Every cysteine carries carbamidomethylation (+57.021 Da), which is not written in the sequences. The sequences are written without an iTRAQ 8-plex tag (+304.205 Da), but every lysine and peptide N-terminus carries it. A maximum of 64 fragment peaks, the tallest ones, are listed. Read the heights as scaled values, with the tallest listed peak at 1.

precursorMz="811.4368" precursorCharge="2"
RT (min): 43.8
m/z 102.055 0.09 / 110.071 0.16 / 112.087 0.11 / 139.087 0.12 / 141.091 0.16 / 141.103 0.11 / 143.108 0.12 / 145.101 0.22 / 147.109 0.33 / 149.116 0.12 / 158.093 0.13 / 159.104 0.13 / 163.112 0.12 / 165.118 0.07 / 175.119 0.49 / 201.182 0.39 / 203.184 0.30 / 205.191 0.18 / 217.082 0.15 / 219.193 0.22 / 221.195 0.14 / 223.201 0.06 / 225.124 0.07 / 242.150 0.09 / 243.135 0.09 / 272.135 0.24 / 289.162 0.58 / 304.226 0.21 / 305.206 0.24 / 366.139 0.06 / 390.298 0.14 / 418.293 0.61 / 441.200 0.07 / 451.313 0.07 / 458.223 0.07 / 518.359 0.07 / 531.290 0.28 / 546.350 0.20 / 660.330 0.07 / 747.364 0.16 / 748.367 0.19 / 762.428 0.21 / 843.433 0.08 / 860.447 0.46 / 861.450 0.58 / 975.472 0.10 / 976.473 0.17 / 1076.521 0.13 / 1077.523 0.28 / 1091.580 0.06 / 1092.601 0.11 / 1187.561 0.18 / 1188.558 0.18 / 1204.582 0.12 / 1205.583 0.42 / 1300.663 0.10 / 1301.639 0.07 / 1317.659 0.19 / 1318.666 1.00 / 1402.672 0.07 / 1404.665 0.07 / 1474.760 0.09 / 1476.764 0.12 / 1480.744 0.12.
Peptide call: LQTDISELENR - confident
Modified residues: only the fixed ones
Monoisotopic mass: 1620.8626 Da
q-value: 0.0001
Measured neutral mass: 1620.859 Da
Residues the ladder does not order: L8-E9
Fragment matches: 102.055 -> imm(E), 112.087 -> imm(R-NH3), 158.093 -> y1-NH3+, 175.119 -> y1+, 272.135 -> y2-NH3+, 289.162 -> y2+, 390.298 -> a1+, 418.293 -> b1+, 458.223 -> int(QTDI), 518.359 -> a2+, 531.290 -> y4+, 546.350 -> b2+, 660.330 -> y5+, 747.364 -> y6+, 762.428 -> b4+, 860.447 -> y7+, 975.472 -> y8+, 1076.521 -> y9+, 1091.580 -> b7+, 1187.561 -> y10-NH3+, 1188.558 -> y10-NH3+ iso1, 1204.582 -> y10+

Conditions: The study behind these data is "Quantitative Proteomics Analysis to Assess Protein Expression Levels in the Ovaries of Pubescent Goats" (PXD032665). Derived from Capra hircus. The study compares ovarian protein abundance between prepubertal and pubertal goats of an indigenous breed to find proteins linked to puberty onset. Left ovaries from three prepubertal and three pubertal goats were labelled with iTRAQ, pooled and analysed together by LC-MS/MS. Recorded for this sample: strain: Anhui white goat; material: ovary; itraq mix: prepubertal and pubertal ovaries. Digest: trypsin. Instrument of acquisition: Q Exactive HF.